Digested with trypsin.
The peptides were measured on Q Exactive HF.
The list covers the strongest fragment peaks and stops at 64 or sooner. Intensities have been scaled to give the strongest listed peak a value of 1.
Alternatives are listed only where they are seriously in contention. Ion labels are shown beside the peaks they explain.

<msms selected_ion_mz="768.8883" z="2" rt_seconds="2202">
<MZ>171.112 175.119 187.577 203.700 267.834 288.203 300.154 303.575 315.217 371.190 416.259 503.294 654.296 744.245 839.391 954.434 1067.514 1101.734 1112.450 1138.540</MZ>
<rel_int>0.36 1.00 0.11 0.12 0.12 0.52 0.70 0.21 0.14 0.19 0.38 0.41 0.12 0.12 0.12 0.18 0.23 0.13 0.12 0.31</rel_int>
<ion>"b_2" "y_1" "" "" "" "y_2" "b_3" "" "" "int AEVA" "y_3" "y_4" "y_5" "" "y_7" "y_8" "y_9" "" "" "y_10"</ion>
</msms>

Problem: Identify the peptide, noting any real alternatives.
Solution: VAEVALDKGC(triox)SQLR, 85%

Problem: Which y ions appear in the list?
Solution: y1, y2, y3, y4, y5, y7, y8, y9 and y10.

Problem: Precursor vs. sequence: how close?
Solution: Since the calculated m/z is 768.8880, the error works out to +0.4 ppm.

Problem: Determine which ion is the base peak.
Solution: What appears at m/z 175.119 is y_1, namely the last residue (R), charge 1+.

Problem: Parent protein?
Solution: Thialysine N-epsilon-acetyltransferase (SAT2, Q7PCJ8), residues 113 to 126.